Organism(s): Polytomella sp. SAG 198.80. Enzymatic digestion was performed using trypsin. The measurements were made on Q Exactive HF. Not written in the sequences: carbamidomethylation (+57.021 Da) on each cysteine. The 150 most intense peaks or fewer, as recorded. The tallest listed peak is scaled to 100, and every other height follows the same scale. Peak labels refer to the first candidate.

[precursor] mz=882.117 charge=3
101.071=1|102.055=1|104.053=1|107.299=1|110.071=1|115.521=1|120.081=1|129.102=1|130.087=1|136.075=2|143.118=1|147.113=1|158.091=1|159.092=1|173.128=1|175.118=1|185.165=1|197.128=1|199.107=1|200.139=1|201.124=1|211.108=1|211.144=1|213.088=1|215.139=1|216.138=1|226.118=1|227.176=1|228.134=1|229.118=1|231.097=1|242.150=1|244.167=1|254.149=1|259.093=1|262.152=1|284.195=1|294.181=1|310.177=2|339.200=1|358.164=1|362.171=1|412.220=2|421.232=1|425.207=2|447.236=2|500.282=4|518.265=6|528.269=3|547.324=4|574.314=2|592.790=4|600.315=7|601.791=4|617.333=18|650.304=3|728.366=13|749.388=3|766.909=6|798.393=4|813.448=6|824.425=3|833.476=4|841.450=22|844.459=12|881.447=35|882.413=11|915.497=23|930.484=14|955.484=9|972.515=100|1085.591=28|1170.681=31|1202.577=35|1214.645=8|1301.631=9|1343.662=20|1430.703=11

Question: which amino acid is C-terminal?
R, arginine.

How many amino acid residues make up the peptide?
The peptide is 24 residues long.

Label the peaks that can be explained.
175.118	y1 +R
262.152	y2 +S
518.265	y5 +ANA
617.333	y6 +V
844.459	y8 +NI
915.497	y9 +A
972.515	y10 +G
1085.591	y11 +I
1214.645	y12 +E
600.315	b5
728.366	b6 +Q
841.450	b7 +I
421.232	b7^2
1202.577	b10 +MTE
601.791	b10^2
1301.631	b11 +V
1430.703	b12 +E
158.091	y1-NH3
955.484	y10-NH3
824.425	b7-NH3
412.220	b7-H2O^2
528.269	b9-H2O^2
592.790	b10-H2O^2
197.128	internal-TL-H2O
200.139	internal-NI-CO
201.124	internal-EV-CO
211.108	internal-EV-H2O
213.088	internal-TE-H2O
215.139	internal-TL
228.134	internal-NI
229.118	internal-EV
231.097	internal-TE
242.150	internal-LQ
259.093	internal-EE
284.195	internal-IVA
101.071	Imm-Q
102.055	Imm-E
104.053	Imm-M

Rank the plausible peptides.
NRDTLQIMTEVEEIGANIVANASR (secure)

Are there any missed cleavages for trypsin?
1 missed, following R2.

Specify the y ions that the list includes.
y1, y2, y5, y6, y8, y9, y10, y11 and y12.

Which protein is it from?
Mitochondrial-processing peptidase subunit alpha (PPAR00522_LOCUS2556, A0A7S0UQ24, Polytomella parva), residues 122 to 145.

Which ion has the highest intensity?
Identity of m/z 972.515: y10 - the last 10 residues (GANIVANASR), charge 1+.